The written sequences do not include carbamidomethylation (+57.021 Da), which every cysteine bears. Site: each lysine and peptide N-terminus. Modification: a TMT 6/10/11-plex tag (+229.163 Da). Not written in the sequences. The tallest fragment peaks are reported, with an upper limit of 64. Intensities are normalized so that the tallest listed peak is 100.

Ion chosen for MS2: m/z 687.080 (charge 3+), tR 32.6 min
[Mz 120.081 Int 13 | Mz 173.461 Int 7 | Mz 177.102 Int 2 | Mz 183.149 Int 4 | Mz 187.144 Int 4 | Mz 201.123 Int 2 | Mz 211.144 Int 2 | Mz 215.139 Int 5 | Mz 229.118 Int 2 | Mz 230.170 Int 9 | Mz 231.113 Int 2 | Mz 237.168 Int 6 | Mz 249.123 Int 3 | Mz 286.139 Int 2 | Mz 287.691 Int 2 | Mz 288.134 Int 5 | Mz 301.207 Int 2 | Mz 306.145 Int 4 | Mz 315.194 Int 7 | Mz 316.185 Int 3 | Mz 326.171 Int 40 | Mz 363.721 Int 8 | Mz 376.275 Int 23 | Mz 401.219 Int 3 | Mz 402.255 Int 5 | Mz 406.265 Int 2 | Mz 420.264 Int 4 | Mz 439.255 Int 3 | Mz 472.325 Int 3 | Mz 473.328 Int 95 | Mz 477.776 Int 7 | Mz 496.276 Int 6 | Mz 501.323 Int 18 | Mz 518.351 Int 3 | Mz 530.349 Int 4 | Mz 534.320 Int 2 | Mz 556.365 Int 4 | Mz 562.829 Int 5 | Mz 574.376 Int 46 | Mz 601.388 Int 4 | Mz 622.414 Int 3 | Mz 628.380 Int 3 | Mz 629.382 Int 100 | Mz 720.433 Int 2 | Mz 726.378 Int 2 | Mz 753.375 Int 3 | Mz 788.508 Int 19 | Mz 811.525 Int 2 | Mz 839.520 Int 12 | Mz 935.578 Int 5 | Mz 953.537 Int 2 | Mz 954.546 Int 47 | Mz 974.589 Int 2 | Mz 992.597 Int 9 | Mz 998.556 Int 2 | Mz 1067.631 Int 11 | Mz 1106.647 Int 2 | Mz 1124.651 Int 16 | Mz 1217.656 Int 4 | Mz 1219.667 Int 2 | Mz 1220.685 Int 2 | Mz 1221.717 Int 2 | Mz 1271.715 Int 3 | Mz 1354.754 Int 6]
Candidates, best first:
  ATVQPLDLGFTITPK: very strong, 99%
PTMs: only the fixed ones | Bond coverage: 12 of 14
Assigned peaks: y1 +K 376.275, y2 +P 473.328, y2^2 237.168, y3 +T 574.376, y3^2 287.691, y5 +TI 788.508, y6 +F 935.578, y7 +G 992.597, b1 +A 301.207, b2 +T 402.255, b3 +V 501.323, b4 +Q 629.382, b6 +PL 839.520, b7 +D 954.546, b8 +L 1067.631, b9 +G 1124.651, b10 +F 1271.715, y3-H2O 556.365, y7-H2O 974.589, b9-H2O 1106.647, b11-H2O 1354.754, a4 601.388, a6 811.525, internal PL-CO 183.149, internal TI-CO 187.144, internal TV 201.123, internal PL 211.144, internal TI 215.139, internal LD 229.118, internal FT-H2O 231.113, internal FT 249.123, internal DLG 286.139, internal GFT-H2O 288.134, internal GFT 306.145, internal TIT 316.185, internal PLD 326.171, internal PLDL 439.255, internal PLDLG 496.276, imm F 120.081, tag ion 230.170

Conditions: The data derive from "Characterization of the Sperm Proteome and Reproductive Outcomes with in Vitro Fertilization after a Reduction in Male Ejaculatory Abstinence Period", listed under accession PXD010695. Sample: Homo sapiens. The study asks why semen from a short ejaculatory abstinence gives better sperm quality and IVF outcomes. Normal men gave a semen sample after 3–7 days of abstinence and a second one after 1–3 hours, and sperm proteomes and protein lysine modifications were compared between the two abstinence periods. Conditions of this sample: material: sperm from semen; clinical group: normal. Protease used: trypsin. The spectra come from Orbitrap Fusion, and fragmentation was by HCD.